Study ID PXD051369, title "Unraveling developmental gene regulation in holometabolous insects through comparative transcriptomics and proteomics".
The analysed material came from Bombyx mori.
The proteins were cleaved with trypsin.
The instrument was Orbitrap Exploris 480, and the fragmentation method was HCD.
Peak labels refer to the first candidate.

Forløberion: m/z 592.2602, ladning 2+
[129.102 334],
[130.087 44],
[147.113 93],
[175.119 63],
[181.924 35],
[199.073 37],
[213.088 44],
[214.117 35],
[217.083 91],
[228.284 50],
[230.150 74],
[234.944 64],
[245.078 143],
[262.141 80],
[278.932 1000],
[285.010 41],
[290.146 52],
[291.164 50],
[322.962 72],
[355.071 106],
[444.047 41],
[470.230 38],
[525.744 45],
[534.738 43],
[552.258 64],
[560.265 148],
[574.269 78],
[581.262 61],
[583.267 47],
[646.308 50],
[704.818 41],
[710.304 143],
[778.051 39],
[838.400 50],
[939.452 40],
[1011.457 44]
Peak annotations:
| m/z | ion |
|---|---|
| 129.102 | y1-H2O |
| 560.265 | p-CH4SO²⁺ |
| 245.078 | b2 |
| 710.304 | y6 |
| 147.113 | y1 |
| 217.083 | a2 |
| 262.141 | y2 |
| 581.262 | y5 |
| 838.400 | y7 |
| 646.308 | y6-CH4SO |
| 525.744 | y9-H2O²⁺ |
| 130.087 | y1-NH3 |
| 939.452 | y8 |
| 470.230 | y8²⁺ |
Best hit: DETKETAM[+15.9949]DK (99%)
PTMs: oxidation on M8
Calculated monoisotopic mass: 1182.5074 Da
Precursor error: -1.3 ppm
Cleavages seen: 6 of 9
Neutral mass: 1182.506 Da
Order taken from the database: D1-E2, T6-M8